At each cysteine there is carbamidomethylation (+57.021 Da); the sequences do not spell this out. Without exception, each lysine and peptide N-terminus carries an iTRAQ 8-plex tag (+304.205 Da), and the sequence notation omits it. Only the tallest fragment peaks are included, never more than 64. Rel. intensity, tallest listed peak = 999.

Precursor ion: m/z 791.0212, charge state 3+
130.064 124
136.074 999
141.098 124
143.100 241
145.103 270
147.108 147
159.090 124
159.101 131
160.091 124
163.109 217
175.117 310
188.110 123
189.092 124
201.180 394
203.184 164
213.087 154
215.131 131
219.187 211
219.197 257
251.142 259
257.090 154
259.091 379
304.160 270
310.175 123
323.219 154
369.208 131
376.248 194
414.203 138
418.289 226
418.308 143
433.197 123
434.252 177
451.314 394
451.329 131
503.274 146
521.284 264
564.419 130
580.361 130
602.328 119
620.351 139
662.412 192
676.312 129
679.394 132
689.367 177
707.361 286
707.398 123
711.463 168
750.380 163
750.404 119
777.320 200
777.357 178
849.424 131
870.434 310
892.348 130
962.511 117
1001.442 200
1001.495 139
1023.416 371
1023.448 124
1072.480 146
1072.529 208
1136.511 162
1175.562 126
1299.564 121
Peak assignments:
mz,ion
175.12,y1 +R
304.16,y2 +E
433.20,y3 +E
777.32,y6 +TNE
892.35,y7 +D
1023.42,y8 +M
1136.51,y9 +I
1299.56,y10 +Y
434.25,b1 +E
521.28,b2 +S
707.36,b3 +W
870.43,b4 +Y
1072.48,b6 +MA
503.27,b2-H2O
689.37,b3-H2O
136.07,Imm-Y
159.09,Imm-W
Match: ESWYMAYIMDTNEEER [very high, 99%]
Precursor error: -1.4 ppm | Explained intensity: 35% | Backbone bonds with an ion: 12 of 15 | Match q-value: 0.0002 | Order taken from the database: M5-A6, T11-E13

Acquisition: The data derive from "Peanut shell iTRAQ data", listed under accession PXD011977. The sample was taken from Arachis hypogaea. Sample conditions: run type: fraction series; material: shell; extract: high-pH reversed-phase peptide fraction; itraq channels: mixed treatment conditions. Proteins were subjected to digestion with trypsin. Spectrometer: TripleTOF 5600.